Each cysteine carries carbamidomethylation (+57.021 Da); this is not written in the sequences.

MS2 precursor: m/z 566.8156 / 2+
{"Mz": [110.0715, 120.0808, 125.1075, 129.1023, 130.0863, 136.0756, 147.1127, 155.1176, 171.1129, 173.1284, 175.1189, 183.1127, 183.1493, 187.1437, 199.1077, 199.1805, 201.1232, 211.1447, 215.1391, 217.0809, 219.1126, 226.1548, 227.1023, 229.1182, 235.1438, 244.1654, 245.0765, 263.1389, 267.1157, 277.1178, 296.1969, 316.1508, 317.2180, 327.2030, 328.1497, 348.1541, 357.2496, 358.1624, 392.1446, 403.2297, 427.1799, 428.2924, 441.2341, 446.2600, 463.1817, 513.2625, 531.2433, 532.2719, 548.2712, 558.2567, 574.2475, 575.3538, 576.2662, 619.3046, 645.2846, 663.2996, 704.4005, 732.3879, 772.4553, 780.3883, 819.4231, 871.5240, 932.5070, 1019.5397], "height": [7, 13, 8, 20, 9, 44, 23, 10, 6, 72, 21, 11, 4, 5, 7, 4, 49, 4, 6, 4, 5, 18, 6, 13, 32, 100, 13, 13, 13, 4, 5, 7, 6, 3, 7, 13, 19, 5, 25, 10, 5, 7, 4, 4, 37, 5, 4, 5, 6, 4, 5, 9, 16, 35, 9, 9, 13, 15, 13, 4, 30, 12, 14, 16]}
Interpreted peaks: imm(F) = 120.0808 | y1-18 = 129.1023 | y1-17 = 130.0863 | y1 = 147.1127 | a2 = 173.1284 | b2-18 = 183.1127 | internal-LP-28 = 183.1493 | b2 = 201.1232 | internal-LP = 211.1447 | internal-DE-28 = 217.0809 | internal-FA = 219.1126 | y2-18 = 226.1548 | internal-LD = 229.1182 | y2 = 244.1654 | internal-DE = 245.0765 | internal-EF = 277.1178 | b3-18 = 296.1969 | internal-SLD = 316.1508 | internal-EFA = 348.1541 | y3 = 357.2496 | internal-LDE = 358.1624 | internal-DEF = 392.1446 | internal-DEFA = 463.1817 | y5 = 575.3538 | y6 = 704.4005 | y7 = 819.4231 | y8 = 932.5070 | y9 = 1019.5397
Best hit: LSLDEFALPK - 0.99
Modified residues: none; Theoretical neutral mass: 1131.6176 Da; Mass error: -0.8 ppm; Backbone bonds with an ion: 8 of 9; Observed mass: 1131.617 Da; Residues whose order the peaks leave open: F6-A7

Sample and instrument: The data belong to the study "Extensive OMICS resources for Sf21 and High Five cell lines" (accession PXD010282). Species in the dataset: Spodoptera frugiperda and Trichoplusia ni. Protease used: trypsin. Processing: isotope clusters collapsed and converted to charge 1; other peaks left as measured.